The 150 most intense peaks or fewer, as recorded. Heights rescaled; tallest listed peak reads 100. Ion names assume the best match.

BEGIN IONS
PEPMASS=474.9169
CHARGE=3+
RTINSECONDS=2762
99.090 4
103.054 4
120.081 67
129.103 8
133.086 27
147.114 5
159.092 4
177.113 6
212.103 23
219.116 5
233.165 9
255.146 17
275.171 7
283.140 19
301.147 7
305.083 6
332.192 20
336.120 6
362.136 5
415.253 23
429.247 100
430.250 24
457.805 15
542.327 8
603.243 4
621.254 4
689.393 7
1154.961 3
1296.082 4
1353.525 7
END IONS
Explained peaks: y_1 +K at 147.114; y_3 +GA at 275.171; y_4 +G at 332.192; y_5 +P at 429.247; y_6 +I at 542.327; y_7 +F at 689.393; b_3 +STM[Oxidation] at 336.120; b_6 +VDA at 621.254; y_1-H2O at 129.103; b_6-H2O at 603.243; int(PGG) at 212.103; int(PGGA) at 283.140; int(M[Oxidation]VD) at 362.136; imm. F at 120.081; y_5+i at 430.250
Peptide: STM[Oxidation]VDAIFIPGGAK, 99%
Molecular formula: C63H103N15O20S
Calculated mass: 1421.7225 Da
Precursor mass error: +4.5 ppm
Matched intensity: 68%
Bonds covered: 8 of 13
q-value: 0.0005
Protein: Catalase (SMACR_04557, A0A8S8ZIV8)
Observed mass: 1421.729 Da

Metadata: The biological source of the sample is Sordaria macrospora. Conditions of this sample: genotype: wild type; medium: SWG medium. Protein digestion was performed with trypsin. For these measurements the instrument was Q Exactive HF and fragmentation was done by HCD.